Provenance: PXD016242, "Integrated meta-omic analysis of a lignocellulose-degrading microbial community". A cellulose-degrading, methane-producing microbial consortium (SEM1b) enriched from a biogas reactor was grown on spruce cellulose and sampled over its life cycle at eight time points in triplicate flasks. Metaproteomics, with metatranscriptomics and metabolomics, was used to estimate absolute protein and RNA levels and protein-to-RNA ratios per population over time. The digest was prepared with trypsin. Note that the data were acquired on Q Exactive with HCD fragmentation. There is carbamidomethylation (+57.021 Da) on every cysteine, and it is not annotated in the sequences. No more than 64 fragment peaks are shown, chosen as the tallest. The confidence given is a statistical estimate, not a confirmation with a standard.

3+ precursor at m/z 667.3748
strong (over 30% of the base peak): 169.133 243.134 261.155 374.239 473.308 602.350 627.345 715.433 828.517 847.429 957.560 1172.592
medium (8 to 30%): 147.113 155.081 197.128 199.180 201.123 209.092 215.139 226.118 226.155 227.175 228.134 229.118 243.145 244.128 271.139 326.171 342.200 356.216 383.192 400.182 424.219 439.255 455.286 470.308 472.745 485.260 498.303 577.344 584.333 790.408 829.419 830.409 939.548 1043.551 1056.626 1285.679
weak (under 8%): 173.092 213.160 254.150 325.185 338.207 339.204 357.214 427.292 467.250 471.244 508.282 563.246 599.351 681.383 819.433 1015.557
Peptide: KVNGVEYGPVELIEVLNK
Reliability: 0.99
Chemical formula: C91H150N22O28; Calculated monoisotopic mass: 1999.0990 Da; Precursor mass error: +1.8 ppm; Matched intensity: 94%; Cleavages seen: 13 of 17; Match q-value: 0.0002; Species: Acetivibrio thermocellus
Identified fragments: y1 = 147.11 | y2 = 261.16 | y3 = 374.24 | y4 = 473.31 | y5 = 602.35 | y6 = 715.43 | y7 = 828.52 | y8 = 957.56 | y9 = 1056.63 | y10(2+) = 577.34 | b5 = 498.30 | b6 = 627.35 | b7 = 790.41 | b8 = 847.43 | b8(2+) = 424.22 | b9(2+) = 472.75 | b10 = 1043.55 | b11 = 1172.59 | b12 = 1285.68 | y2-H2O = 243.15 | y2-NH3 = 244.13 | y3-NH3 = 357.21 | y5-H2O = 584.33 | y8-H2O = 939.55 | b3-NH3 = 325.19 | b8-H2O = 829.42 | b8-NH3 = 830.41 | a5 = 470.31 | a6 = 599.35 | a8 = 819.43 | a10 = 1015.56 | internal GP = 155.08 | internal PV-CO = 169.13 | internal PV = 197.13 | internal LI-CO = 199.18 | internal VE-CO = 201.12 | internal VL = 213.16 | internal EL-CO = 215.14 | internal LI = 227.18 | internal LN = 228.13 | internal VE = 229.12 | internal EL = 243.13 | internal GPV = 254.15 | internal VNG = 271.14 | internal PVE = 326.17 | internal ELI-H2O = 338.21 | internal VEL = 342.20 | internal ELI = 356.22 | internal GPVE = 383.19 | internal NGVE = 400.18 | internal PVEL = 439.26 | internal VELI = 455.29 | internal ELIE = 485.26 | internal PVELIE = 681.38